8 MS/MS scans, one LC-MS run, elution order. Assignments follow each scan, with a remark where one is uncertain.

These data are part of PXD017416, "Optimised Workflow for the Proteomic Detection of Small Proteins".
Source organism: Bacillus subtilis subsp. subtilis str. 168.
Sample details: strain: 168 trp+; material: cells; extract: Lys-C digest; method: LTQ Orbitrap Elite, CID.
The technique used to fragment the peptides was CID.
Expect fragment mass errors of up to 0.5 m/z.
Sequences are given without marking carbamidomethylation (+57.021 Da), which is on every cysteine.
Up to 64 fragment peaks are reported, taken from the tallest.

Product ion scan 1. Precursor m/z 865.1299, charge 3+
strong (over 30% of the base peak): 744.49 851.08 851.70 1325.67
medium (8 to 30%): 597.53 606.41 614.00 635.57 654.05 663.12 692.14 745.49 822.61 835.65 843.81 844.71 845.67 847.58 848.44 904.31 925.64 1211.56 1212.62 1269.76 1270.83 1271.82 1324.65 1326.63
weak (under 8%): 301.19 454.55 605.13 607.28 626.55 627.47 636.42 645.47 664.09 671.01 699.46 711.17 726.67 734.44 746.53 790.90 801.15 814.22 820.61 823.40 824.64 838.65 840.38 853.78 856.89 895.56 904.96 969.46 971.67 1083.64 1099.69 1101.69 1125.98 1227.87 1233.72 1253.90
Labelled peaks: 301.19 (y3), 606.41 (b11++), 635.57 (y12++), 654.05 (b12-H2O++), 663.12 (b12++), 692.14 (y13++), 744.49 (y7), 745.49 (y7 isotope), 840.38 (b8), 925.64 (b17++), 969.46 (b9), 1101.69 (y10), 1211.56 (b11), 1269.76 (y12), 1324.65 (b12)
ID: GRNPQTGEEIEIPASK[+43.0058]VPAFKPGK (confidence 0.35)

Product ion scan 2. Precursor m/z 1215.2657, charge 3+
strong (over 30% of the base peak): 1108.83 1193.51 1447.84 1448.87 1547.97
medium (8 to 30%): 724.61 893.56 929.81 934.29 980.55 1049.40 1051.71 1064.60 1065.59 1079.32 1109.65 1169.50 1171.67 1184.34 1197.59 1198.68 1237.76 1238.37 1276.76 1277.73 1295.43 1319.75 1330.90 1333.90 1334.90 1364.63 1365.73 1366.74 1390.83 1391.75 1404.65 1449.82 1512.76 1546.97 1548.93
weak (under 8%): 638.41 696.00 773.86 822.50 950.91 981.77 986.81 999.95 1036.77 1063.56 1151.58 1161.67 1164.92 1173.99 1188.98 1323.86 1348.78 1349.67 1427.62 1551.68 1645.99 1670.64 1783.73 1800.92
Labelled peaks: 638.41 (y5), 696.00 (y15++), 724.61 (y16++), 822.50 (y7), 893.56 (y8), 929.81 (y20++), 980.55 (y9), 1049.40 (b20++), 1051.71 (y10), 1108.83 (y11 or y23++), 1151.58 (b12-H2O), 1161.67 (y12-H2O), 1169.50 (b12), 1171.67 (y36+++), 1173.99 (y24++), 1184.34 (b24++), 1237.76 (y25++), 1276.76 (y13), 1277.73 (y13 isotope), 1295.43 (y26++), 1330.90 (y27++), 1333.90 (y14), 1334.90 (y14 isotope), 1366.74 (b29-H2O++), 1390.83 (y15), 1404.65 (y28++), 1447.84 (y16), 1448.87 (y16 isotope), 1512.76 (y30++), 1546.97 (y17), 1547.97 (y31++), 1645.99 (y18)
ID: MGSGTDASEFADKEPFDVLVVGGGPAGASAAIYTARK selected as M+1 (confidence 0.99)
Matched intensity: 55%
Source protein: NADH dehydrogenase (ahpF, P42974)

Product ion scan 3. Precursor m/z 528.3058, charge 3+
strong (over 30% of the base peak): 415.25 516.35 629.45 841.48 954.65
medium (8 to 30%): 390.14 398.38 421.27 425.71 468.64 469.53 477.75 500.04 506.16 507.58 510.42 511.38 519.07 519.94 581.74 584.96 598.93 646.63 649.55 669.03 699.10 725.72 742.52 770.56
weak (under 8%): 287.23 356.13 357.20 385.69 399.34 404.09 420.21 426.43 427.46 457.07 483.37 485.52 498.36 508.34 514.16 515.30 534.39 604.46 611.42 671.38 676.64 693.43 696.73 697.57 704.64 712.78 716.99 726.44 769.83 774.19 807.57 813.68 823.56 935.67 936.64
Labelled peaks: nothing assigned
ID: no reliable match

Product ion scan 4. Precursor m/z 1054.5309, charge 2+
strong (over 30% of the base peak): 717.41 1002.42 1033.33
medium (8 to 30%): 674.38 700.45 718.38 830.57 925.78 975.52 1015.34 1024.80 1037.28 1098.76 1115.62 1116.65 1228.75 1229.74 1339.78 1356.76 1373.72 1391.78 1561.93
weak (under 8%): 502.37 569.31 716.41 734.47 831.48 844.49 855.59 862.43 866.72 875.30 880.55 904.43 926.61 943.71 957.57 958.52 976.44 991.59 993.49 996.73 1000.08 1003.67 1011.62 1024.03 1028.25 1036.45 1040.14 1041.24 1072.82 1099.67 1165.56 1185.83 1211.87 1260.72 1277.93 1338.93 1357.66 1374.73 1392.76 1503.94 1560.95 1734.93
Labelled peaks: 700.45 (y6-NH3), 717.41 (y6), 718.38 (y6 isotope), 734.47 (b7-H2O), 830.57 (y7), 862.43 (b8-H2O), 880.55 (b8), 925.78 (y17++), 943.71 (y8), 975.52 (b9-H2O), 993.49 (b9), 1115.62 (y10), 1116.65 (y10 isotope), 1165.56 (b11), 1228.75 (y11), 1229.74 (y11 isotope), 1260.72 (b12-H2O), 1338.93 (y12-H2O), 1339.78 (y12-NH3), 1356.76 (y12), 1357.66 (y12 isotope), 1373.72 (b13-H2O), 1391.78 (b13), 1392.76 (b13 isotope), 1503.94 (y13), 1560.95 (y14), 1734.93 (b16)
ID: EETSTGFQLGDLIGDK[+43.0058]LNK (confidence 0.80)

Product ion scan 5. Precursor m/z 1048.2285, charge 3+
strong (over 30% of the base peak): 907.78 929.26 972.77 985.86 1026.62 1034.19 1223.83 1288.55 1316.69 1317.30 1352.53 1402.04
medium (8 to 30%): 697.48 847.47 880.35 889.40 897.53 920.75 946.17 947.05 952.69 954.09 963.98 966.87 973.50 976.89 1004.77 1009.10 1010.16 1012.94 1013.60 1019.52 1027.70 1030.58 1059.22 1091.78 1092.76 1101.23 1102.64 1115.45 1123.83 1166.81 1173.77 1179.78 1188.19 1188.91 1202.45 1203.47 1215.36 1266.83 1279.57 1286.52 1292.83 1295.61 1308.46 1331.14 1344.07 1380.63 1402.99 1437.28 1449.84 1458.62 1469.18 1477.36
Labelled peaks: 697.48 (b7), 897.53 (b9), 929.26 (y16++), 952.69 (y8), 972.77 (y26+++), 985.86 (y17++), 1026.62 (b10), 1027.70 (b10 isotope), 1059.22 (y18++), 1123.83 (y19++), 1173.77 (b11), 1188.19 (y20++), 1223.83 (y21++), 1288.55 (y22++), 1316.69 (y23++), 1352.53 (y24++), 1402.04 (y25++), 1458.62 (y26++)
ID: NIIVAGEAEEFLPLEDLHAEPVK[+43.0058]LPEVK (confidence 0.30); NIIVAGEAEEFLPLEDLHAEPVKLPEVK[+43.0058] (confidence 0.05)

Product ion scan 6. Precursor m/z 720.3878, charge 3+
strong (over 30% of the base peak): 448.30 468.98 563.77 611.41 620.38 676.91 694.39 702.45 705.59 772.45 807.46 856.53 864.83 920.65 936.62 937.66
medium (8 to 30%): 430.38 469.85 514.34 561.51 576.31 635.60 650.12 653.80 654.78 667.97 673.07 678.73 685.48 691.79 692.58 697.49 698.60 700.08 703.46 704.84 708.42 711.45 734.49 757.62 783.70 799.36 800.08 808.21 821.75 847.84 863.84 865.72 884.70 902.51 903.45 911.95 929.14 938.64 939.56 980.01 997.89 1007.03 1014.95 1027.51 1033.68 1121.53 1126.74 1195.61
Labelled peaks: 448.30 (y4), 514.34 (b9++), 561.51 (y5), 563.77 (b10++), 576.31 (b4), 611.41 (b11-H2O++), 620.38 (b11++), 667.97 (b12-H2O++), 676.91 (b12++), 694.39 (y13++), 734.49 (b13++), 772.45 (b6), 800.08 (b14++), 807.46 (y7), 856.53 (b15++), 902.51 (y8-H2O), 903.45 (y8-H2O isotope), 920.65 (y8), 1007.03 (b18++), 1027.51 (b9), 1033.68 (y9), 1126.74 (b10)
ID: [+43.0058]-FKQEPVPSAVILDMLETAK (confidence 0.80); FK[+43.0058]QEPVPSAVILDMLETAK (confidence 0.05)
Source protein: Putative NAD(P)H nitroreductase YfhC (yfhC, O31571)

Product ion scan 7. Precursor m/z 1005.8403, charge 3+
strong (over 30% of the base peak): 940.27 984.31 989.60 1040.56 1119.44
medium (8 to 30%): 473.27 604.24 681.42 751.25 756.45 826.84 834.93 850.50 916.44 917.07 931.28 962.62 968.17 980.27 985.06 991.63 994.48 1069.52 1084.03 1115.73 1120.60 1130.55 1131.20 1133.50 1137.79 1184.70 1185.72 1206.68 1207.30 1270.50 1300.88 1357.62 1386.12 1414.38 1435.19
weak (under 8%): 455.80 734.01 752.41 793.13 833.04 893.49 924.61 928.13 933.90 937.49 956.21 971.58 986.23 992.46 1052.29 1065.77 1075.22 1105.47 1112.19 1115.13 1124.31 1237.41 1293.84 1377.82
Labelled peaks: 473.27 (b4), 604.24 (b5), 751.25 (b6), 756.45 (y6), 834.93 (y15++), 850.50 (b7), 916.44 (b16++), 940.27 (y17++), 989.60 (y18++), 1069.52 (y10), 1084.03 (y20++), 1119.44 (b10-H2O), 1120.60 (b10-H2O isotope), 1124.31 (y21-H2O++), 1130.55 (b21++), 1133.50 (y21++), 1184.70 (y11), 1185.72 (y11 isotope), 1206.68 (y22++ or a11), 1300.88 (y24++), 1357.62 (y25++), 1386.12 (b25++), 1435.19 (b26++)
ID: [+43.0058]-QMLGMFVSTVPLRTNIDGGQAFSEFVK (confidence 0.90)
Matched intensity: 53%
Source protein: Surfactin synthase subunit 1 (srfAA, P27206)

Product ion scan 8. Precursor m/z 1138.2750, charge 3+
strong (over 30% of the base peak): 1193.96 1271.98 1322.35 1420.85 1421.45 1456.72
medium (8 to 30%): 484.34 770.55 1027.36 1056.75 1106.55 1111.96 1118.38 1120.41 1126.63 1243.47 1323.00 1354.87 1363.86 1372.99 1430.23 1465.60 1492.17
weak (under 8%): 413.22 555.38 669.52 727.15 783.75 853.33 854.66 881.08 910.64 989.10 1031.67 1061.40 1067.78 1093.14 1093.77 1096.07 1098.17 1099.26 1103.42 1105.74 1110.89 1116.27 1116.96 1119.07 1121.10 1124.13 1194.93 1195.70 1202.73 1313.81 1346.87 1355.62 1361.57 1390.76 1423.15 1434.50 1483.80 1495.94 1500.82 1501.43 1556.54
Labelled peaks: 413.22 (b4), 484.34 (b5), 555.38 (b6), 669.52 (b7), 770.55 (b8), 1027.36 (b11), 1106.55 (b12-H2O), 1193.96 (y22++), 1243.47 (y23++), 1271.98 (y24++), 1322.35 (y25++), 1363.86 (y26-H2O++), 1372.99 (y26++), 1420.85 (y27-H2O++), 1430.23 (y27++), 1465.60 (y28++), 1483.80 (b15), 1492.17 (y29-H2O++ or y29-NH3++), 1500.82 (y29++)
ID: [+43.0058]-GIAQAANTTGVPVIFGIVTTENIEQAIERAGTK (confidence 0.40)